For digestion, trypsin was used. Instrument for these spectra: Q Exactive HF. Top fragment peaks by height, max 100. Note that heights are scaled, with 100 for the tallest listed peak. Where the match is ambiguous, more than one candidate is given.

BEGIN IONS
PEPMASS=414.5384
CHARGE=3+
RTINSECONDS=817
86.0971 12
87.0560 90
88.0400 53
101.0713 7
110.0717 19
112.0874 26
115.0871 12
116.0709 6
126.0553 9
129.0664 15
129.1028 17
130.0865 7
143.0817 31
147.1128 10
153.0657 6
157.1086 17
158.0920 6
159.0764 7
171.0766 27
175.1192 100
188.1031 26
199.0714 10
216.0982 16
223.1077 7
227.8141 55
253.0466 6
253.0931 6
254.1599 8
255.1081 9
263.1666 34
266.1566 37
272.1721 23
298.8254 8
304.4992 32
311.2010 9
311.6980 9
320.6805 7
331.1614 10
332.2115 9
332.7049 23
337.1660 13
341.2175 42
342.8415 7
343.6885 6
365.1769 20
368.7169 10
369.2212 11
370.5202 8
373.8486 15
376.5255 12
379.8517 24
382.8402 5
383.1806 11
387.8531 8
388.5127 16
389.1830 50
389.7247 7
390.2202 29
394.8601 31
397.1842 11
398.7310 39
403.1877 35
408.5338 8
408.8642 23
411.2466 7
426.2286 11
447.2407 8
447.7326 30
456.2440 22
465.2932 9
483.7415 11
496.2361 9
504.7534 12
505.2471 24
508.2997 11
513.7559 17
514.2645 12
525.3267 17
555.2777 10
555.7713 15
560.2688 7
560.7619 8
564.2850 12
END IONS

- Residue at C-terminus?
  The residue is arginine (R).

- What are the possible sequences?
  #1 NTDDDRPPRR (confidence 99%)

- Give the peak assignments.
  a1 87.0560
imm(D) 88.0400
imm(R-NH3) 112.0874
y1-H2O 157.1086
y1-NH3 158.0920
y1 175.1192
a2 188.1031
b2-NH3 199.0714
b2 216.0982
internal RP 254.1599
y4^2 263.1666
y7^3 304.4992
y5-NH3^2 332.7049
y5^2 341.2175
y8^3 342.8415
y9^3 376.5255
y6-H2O^2 389.7247
y6-NH3^2 390.2202
y6^2 398.7310
precursor-H2O^3 408.5338
precursor-NH3^3 408.8642
y3-NH3 411.2466
y7-H2O^2 447.2407
y7-NH3^2 447.7326
y7^2 456.2440
y8-H2O^2 504.7534
y8-NH3^2 505.2471
y4-NH3 508.2997
y8^2 513.7559
y4 525.3267
y9-H2O^2 555.2777
y9-NH3^2 555.7713
y9^2 564.2850